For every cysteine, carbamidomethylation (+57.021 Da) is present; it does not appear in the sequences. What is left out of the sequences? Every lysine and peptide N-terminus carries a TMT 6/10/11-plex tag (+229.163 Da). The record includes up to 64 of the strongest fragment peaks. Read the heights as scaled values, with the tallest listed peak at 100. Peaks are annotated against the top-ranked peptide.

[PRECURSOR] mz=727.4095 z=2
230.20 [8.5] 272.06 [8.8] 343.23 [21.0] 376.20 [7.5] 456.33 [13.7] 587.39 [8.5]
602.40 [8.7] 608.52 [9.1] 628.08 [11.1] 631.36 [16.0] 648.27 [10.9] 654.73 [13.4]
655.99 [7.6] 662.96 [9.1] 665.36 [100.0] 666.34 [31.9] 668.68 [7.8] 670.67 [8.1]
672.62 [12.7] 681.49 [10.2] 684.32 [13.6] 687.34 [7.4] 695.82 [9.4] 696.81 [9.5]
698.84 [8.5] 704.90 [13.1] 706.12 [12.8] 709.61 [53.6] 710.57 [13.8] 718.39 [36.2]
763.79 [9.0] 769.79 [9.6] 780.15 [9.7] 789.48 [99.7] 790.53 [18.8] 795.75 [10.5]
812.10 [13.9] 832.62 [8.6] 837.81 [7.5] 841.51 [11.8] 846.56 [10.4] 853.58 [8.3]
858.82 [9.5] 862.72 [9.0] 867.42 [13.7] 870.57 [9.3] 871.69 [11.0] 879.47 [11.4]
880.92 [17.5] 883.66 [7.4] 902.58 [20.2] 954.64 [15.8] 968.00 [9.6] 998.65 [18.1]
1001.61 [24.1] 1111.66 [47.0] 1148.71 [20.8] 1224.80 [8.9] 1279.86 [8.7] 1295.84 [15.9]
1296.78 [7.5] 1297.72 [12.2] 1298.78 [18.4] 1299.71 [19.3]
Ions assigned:
ion	m/z
b1	343.23
b2	456.33
b3	587.39
y5	665.36
y5 isotope	666.34
precursor-H2O++	718.39
b5	789.48
b5 isotope	790.53
y7	867.42
b6	902.58
y8	998.65
b7	1001.61
y9	1111.66
b8	1148.71
b9	1279.86
Potential peptides:
* LLMSDIVFMR	99%
PTMs: only the fixed ones
Monoisotopic mass: 1452.8036 Da
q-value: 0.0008
Protein match: Ribosome biogenesis protein BMS1 homolog (BMS1, Q14692)
Organism: Homo sapiens
Observed mass: 1452.804 Da
Residues whose order the peaks leave open: S4-D5

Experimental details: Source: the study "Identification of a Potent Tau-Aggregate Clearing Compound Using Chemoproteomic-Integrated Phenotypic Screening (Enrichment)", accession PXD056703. This sample is of Homo sapiens origin. Sample details: strain: SH-SY5Y; material: cell lysate; extract: streptavidin enrichment of probe-labelled proteins. The sample was digested using trypsin. Fragmentation by CID; spectra measured on Orbitrap Fusion Lumos. Fragments were measured at unit resolution, so match them within 0.5 m/z.